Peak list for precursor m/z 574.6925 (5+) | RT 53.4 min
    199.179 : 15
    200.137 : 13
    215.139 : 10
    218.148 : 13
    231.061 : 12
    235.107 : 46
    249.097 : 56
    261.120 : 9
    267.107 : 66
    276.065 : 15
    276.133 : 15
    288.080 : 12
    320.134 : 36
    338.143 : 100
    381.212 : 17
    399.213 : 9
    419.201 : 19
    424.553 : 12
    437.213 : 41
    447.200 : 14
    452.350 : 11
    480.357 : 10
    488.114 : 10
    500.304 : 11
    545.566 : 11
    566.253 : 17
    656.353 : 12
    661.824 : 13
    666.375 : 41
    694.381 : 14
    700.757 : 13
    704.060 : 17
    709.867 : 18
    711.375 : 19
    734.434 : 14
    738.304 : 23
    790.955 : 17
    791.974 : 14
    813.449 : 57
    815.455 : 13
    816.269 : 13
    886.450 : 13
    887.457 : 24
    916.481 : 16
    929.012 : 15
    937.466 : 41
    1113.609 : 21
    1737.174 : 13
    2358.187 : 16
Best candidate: EHAVEGDC(+57.02)DFQLLKLDGKFSVVYAK at M+1
Confidence in the match: 0.90
Mods: carbamidomethylation on C8; Elemental formula: C129H198N32O40S; Calculated mass: 2867.4164 Da; Share of listed intensity explained: 58%; Cleavages seen: 11 of 24; From protein: Alpha-2-HS-glycoprotein (AHSG, P02765); Location: 107-131; Protein's organism: Homo sapiens; Observed mass: 2868.426 Da (M+1 peak); Residues whose order the peaks leave open: E1-H2, G6-D7, C8-L12, L13-L15, D16-K18, S20-V22, A24-K25
Fragment ions: y2-H2O = 200.137 | y2 = 218.148 | internal FS = 235.107 | b2-H2O = 249.097 | b2 = 267.107 | internal DC(+57.02) = 276.065 | internal FQ = 276.133 | b3-H2O = 320.134 | b3 = 338.143 | y3 = 381.212 | b4-H2O = 419.201 | b4 = 437.213 | b5 = 566.253 | y6 = 666.375 | y13 2+ = 734.434 | b7 = 738.304 | y7 = 813.449 | y10 = 1113.609

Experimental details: Species: Homo sapiens. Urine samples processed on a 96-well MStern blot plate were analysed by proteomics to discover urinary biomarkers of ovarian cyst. Experimental condition: material: urine; method: MStern blot, Q Exactive, 75 min gradient, DDA. Peptides were produced with trypsin as the protease. The fragments were produced by HCD.